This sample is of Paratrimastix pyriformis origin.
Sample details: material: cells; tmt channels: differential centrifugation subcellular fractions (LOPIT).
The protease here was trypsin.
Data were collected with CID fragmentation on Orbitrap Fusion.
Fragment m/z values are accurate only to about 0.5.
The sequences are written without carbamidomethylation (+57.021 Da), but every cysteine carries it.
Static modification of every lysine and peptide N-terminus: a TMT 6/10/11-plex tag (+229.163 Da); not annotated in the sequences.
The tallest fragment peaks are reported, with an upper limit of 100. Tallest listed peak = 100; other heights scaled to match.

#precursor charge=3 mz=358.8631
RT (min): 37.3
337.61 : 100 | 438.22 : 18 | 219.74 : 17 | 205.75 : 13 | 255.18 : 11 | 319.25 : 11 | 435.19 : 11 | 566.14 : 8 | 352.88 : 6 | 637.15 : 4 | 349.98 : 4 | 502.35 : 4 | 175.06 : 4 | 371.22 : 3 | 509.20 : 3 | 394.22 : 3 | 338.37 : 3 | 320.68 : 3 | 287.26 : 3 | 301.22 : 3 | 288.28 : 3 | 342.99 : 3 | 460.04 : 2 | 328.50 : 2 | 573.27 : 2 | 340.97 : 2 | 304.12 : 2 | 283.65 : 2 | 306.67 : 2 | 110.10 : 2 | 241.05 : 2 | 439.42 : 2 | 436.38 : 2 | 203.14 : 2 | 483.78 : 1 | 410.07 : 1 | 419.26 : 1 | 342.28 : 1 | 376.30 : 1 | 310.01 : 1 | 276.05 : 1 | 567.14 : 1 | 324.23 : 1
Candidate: AHAMM[+15.9949]LR
Estimated probability: 0.75
Lower-ranked matches: AHAM[+15.9949]MLR - 0.20
Organism: Paratrimastix pyriformis
Peak identities (first sequence):
175.06	y1 +R
435.19	y3 +M[+15.9949]L
566.14	y4 +M
637.15	y5 +A
319.25	y5²⁺
301.22	b1 +A
438.22	b2 +H
219.74	b2²⁺
509.20	b3 +A
255.18	b3²⁺
320.68	b4²⁺ +M
394.22	b5²⁺ +M[+15.9949]
436.38	y3 isotope
567.14	y4 isotope